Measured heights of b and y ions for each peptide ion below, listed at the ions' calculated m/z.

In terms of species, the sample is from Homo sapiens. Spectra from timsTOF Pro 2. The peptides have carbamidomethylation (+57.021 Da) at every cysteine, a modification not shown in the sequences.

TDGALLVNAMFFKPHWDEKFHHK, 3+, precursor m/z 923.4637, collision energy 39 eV
345.140  41 (b4)
421.231  17 (y3)
458.225  100 (b5)
571.309  62 (b6)
670.377  62 (b7)
957.467  100 (y14++)
1050.007  44 (y16++)
1099.541  35 (y17++)
1101.046  17 (b19++)
1156.083  23 (y18++)
1212.625  17 (y19++)
1276.655  20 (y21++)

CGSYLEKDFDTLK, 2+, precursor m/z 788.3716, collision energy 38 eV
260.197  56 (y2)
305.091  60 (b3)
361.245  46 (y3)
468.155  58 (b4)
476.271  38 (y4)
581.239  100 (b5)
623.340  15 (y5)
710.281  58 (b6)
738.367  36 (y6)
866.462  51 (y7)
995.504  28 (y8)
1100.472  72 (b9)
1108.589  50 (y9)
1215.499  46 (b10)
1271.652  50 (y10)
1316.546  51 (b11)
1358.684  15 (y11)
1415.705  13 (y12)

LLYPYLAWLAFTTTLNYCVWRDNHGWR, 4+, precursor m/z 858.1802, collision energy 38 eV
227.175  52 (b2)
361.198  23 (y2)
390.239  21 (b3)
470.728  42 (y7++)
563.768  10 (y8++)
613.302  29 (y9++)
650.355  22 (b5)
669.322  11 (y5)
763.439  9 (b6)
774.849  31 (y11++)
831.871  11 (y12++)
834.476  18 (b7)
888.413  100 (y13++)
938.937  23 (y14++)
940.450  40 (y7)
989.460  45 (y15++)
1020.555  62 (b8)
1039.984  22 (y16++)
1113.519  73 (y17++)
1149.037  32 (y18++)
1205.579  20 (y19++)
1298.619  35 (y20++)
1334.137  23 (y21++)
1351.745  12 (b11)
1390.679  37 (y22++)

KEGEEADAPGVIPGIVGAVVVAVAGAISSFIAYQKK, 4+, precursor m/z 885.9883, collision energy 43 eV
403.266  47 (y3)
444.209  97 (b4)
492.717  19 (b10++)
536.295  16 (y9++)
542.251  100 (b11++)
566.330  61 (y4)
573.251  19 (b5)
592.837  88 (y10++)
598.793  33 (b12++)
628.356  33 (y11++)
637.367  67 (y5)
644.289  19 (b6)
656.867  86 (y12++)
692.385  100 (y13++)
732.372  72 (b15++)
750.451  16 (y6)
759.316  17 (b7)
777.438  70 (y15++)
830.353  39 (b8)
845.936  48 (b18++)
876.506  36 (y17++)
984.427  42 (b10)
990.070  69 (y20++)
1039.604  78 (y21++)
1071.583  33 (y9)
1083.495  98 (b11)
1096.146  38 (y22++)
1124.657  95 (y23++)
1173.183  67 (y24++)
1179.139  75 (b26++)
1184.667  77 (y10)
1196.579  72 (b12)
1255.704  39 (y11)
1312.726  91 (y12)
1350.654  17 (b14)
1383.763  61 (y13)
1463.738  31 (b15)
1482.832  50 (y14)
1484.847  52 (y31++)
1553.869  17 (y15)
1652.937  91 (y16)

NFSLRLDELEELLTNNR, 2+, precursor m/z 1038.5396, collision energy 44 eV
262.119  68 (b2)
504.252  100 (y4)
617.337  18 (y5)
618.336  31 (b5)
730.421  35 (y6)
846.447  60 (b7)
1088.573  91 (b9)
1230.632  63 (y10)
1345.659  68 (y11)
1346.659  46 (b11)

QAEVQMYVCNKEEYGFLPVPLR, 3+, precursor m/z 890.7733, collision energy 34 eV
291.192  49 (y5++)
329.146  25 (b3)
347.734  48 (y6++)
385.256  61 (y3)
428.214  40 (b4)
556.273  10 (b5)
581.377  100 (y5)
687.313  56 (b6)
694.461  74 (y6)
724.401  25 (y12++)
740.832  41 (b12++)
841.529  11 (y7)
898.551  26 (y8)
910.972  21 (y15++)
949.445  14 (b8)
988.930  10 (b16++)
992.503  52 (y16++)
1058.024  38 (y17++)
1061.614  12 (y9)
1109.475  10 (b9)
1122.053  52 (y18++)
1190.657  24 (y10)
1223.518  11 (b10)
1236.109  30 (y20++)
1319.699  10 (y11)

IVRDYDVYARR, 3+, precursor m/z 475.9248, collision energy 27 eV
332.698  70 (y5++)
402.257  20 (y3)
471.743  9 (y7++)
484.288  77 (b4)
512.759  16 (b8++)
529.257  35 (y8++)
548.277  39 (b9++)
565.320  7 (y4)
647.351  14 (b5)
664.389  17 (y5)
762.378  100 (b6)
779.416  28 (y6)
861.446  16 (b7)

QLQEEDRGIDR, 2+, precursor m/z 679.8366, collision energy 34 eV
242.150  64 (b2)
460.251  100 (y4)
616.353  73 (y5)
628.294  79 (b5)
1184.554  30 (b10)

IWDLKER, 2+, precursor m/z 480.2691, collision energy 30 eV
300.171  7 (b2)
304.162  9 (y2)
415.198  2 (b3)
432.257  22 (y3)
545.341  39 (y4)
656.377  4 (b5)
660.367  100 (y5)
846.447  12 (y6)

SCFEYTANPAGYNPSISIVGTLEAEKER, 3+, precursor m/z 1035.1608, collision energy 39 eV
432.257  65 (y3)
524.181  32 (b4)
666.362  65 (y12++)
687.244  15 (b5)
722.904  24 (y13++)
859.329  32 (b7)
953.499  77 (y17++)
973.372  41 (b8)
982.010  35 (y18++)
1032.532  45 (y9)
1066.055  100 (y20++)
1123.077  17 (y21++)
1209.119  15 (y23++)
1290.651  38 (y24++)

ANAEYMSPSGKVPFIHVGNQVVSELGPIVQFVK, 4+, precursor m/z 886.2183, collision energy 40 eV
386.167  24 (b4)
393.250  21 (y3)
415.760  49 (y7++)
444.271  66 (y8++)
521.308  34 (y4)
549.230  11 (b5)
618.290  27 (b12++)
620.377  74 (y5)
680.271  22 (b6)
733.461  43 (y6)
767.303  41 (b7)
830.513  100 (y7)
864.356  52 (b8)
865.422  46 (b16++)
887.535  78 (y8)
914.956  11 (b17++)
1000.488  75 (b19++)
1000.619  14 (y9)
1064.518  23 (b20++)
1114.052  23 (b21++)
1129.662  51 (y10)
1136.504  11 (b11)
1154.147  54 (y21++)
1163.586  11 (b22++)
1216.694  36 (y11)
1235.573  33 (b12)
1271.623  23 (b24++)
1315.762  24 (y12)
1328.165  20 (b25++)
1356.676  30 (b26++)
1461.745  27 (b28++)